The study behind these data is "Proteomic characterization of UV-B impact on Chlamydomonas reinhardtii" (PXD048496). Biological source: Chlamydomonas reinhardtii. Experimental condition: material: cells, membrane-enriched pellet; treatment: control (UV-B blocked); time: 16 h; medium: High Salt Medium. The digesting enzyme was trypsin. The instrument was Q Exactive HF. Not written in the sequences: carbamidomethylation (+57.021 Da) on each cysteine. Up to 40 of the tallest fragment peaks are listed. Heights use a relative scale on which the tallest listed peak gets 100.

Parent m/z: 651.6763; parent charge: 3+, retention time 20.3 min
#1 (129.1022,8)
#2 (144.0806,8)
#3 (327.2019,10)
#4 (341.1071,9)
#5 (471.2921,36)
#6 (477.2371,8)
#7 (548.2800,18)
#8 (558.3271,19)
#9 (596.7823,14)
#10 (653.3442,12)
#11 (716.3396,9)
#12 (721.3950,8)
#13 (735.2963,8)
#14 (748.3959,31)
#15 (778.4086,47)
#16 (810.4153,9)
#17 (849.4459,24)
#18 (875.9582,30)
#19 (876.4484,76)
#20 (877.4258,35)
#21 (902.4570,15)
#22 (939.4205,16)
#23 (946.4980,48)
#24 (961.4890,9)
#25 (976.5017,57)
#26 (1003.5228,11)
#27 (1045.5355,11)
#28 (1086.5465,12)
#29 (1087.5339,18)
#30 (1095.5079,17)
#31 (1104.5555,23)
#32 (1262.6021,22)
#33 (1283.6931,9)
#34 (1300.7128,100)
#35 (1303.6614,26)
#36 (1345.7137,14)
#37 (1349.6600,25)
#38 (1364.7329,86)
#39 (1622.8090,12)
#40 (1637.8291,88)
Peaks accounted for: 1364.7329 (y11), 1637.8291 (y14 +GTD), 875.9582 (y15^2 +L), 129.1022 (y1-H2O), 810.4153 (y14-H2O^2), 477.2371 (b9-H2O^2)
Peptide: TTLGTDPERFCTVVTKK, 60%
Neutral mass: 1952.007 Da
Probably co-isolated: VVQVESLASASGR (2+, m/z 651.85): 327.2019 (b3), 548.2800 (y6), 748.3959 (y8), 976.5017 (y10)